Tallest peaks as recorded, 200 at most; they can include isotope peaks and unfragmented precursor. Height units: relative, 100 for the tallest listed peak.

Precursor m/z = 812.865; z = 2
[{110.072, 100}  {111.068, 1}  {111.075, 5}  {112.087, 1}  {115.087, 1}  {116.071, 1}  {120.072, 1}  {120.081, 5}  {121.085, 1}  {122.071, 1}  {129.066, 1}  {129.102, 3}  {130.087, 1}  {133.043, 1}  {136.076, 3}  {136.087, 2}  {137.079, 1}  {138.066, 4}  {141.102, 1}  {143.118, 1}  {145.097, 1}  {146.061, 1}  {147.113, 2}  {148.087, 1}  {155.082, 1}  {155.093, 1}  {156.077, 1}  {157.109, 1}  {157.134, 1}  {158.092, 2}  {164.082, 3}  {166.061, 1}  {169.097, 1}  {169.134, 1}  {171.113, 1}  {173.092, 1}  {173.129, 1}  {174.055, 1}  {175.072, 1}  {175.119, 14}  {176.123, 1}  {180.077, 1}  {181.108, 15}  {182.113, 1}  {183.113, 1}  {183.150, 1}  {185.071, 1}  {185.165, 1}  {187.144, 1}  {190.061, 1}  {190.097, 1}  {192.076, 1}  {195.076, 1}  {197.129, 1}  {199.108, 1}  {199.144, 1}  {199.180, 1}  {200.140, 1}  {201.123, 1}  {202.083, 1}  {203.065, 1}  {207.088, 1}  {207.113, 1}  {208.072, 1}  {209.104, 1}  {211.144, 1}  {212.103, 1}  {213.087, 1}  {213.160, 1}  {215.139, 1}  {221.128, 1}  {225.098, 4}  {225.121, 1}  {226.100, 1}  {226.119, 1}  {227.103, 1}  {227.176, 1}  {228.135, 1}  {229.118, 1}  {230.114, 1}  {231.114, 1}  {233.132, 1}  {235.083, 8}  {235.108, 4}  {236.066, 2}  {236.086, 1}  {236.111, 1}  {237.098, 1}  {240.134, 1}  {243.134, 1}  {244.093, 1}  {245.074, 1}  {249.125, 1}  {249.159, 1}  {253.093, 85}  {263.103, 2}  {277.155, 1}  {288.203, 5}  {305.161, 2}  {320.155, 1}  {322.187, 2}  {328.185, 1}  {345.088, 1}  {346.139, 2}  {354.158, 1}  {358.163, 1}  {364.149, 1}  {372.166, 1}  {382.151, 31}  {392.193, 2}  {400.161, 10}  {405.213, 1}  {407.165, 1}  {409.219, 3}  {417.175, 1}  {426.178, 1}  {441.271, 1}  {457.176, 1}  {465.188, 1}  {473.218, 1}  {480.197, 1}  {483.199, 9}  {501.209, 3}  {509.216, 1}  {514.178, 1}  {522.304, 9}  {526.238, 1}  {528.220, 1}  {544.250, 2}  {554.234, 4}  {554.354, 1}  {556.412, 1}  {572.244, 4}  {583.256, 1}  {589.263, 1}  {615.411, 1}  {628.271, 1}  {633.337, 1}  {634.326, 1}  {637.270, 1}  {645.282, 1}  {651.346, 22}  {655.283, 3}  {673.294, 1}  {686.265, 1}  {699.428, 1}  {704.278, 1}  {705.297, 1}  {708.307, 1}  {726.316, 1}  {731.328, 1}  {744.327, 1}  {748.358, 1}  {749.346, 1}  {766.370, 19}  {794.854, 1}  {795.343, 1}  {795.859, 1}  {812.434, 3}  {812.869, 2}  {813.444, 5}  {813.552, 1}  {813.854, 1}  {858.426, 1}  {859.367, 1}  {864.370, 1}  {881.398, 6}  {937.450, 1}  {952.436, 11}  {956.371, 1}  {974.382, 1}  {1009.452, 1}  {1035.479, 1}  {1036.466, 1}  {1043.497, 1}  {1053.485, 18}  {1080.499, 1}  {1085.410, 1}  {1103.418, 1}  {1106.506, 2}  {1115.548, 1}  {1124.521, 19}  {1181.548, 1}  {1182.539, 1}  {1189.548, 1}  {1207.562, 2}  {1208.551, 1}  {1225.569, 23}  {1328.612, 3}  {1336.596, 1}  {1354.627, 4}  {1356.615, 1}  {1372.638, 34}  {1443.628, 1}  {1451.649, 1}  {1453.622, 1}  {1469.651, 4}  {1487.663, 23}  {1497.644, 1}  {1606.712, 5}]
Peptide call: HDFTATADDELSFR
Assignment confidence: 99%
Bond coverage: 13 of 13
Ion assignments: 110.072 [imm(H)] | 111.075 [imm(H) isotope] | 112.087 [imm(R-NH3)] | 120.081 [imm(F)] | 121.085 [imm(F) isotope] | 145.097 [internal TA-CO] | 155.082 [internal TA-H2O] | 157.109 [y1-H2O] | 158.092 [y1-NH3] | 173.092 [internal TA] | 173.129 [internal LS-CO] | 175.119 [y1] | 176.123 [y1 isotope] | 183.113 [internal LS-H2O] | 201.123 [internal LS] | 207.113 [internal SF-CO] | 215.139 [internal EL-CO] | 221.128 [internal FT-CO] | 225.098 [a2] | 226.100 [a2 isotope] | 231.114 [internal FT-H2O] | 235.083 [b2-H2O] | 235.108 [internal SF] | 236.086 [b2-H2O isotope] | 236.111 [internal SF isotope] | 243.134 [internal EL] | 245.074 [internal DE] | 249.125 [internal FT] | 253.093 [b2] | 263.103 [internal DF] | 305.161 [y2-NH3] | 322.187 [y2] | 346.139 [internal DFT-H2O] | 358.163 [internal DEL] | 364.149 [internal DFT] | 372.166 [a3] | 382.151 [b3-H2O] | 392.193 [y3-NH3] | 400.161 [b3] | 409.219 [y3] | 483.199 [b4-H2O] | 501.209 [b4] | 522.304 [y4] | 544.250 [a5] | 554.234 [b5-H2O] | 572.244 [b5] | 633.337 [y5-H2O] | 634.326 [y5-NH3] | 651.346 [y5] | 655.283 [b6-H2O] | 673.294 [b6] | 726.316 [b7-H2O] | 744.327 [b7] | 748.358 [y6-H2O] | 749.346 [y6-NH3] | 766.370 [y6] | 812.869 [precursor++] | 864.370 [y7-NH3] | 881.398 [y7] | 952.436 [y8] | 956.371 [b9-H2O] | 974.382 [b9] | 1035.479 [y9-H2O] | 1036.466 [y9-NH3] | 1053.485 [y9] | 1085.410 [b10-H2O] | 1103.418 [b10] | 1106.506 [y10-H2O] | 1124.521 [y10] | 1207.562 [y11-H2O] | 1225.569 [y11] | 1354.627 [y12-H2O] | 1372.638 [y12] | 1469.651 [y13-H2O] | 1487.663 [y13]

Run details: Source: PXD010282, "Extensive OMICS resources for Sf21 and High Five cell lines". The study covers Spodoptera frugiperda and Trichoplusia ni. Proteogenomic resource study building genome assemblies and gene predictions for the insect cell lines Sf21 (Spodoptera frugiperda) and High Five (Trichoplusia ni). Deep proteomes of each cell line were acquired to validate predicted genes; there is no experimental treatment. Conditions of this sample: strain: Sf21; material: cells; extract: tryptic peptides, high pH reversed-phase prefractionated; method: MaxQuant Andromeda peak list, HCD FTMS. Proteolysis was carried out with trypsin. Note that fragments of known charge are reported as if singly charged.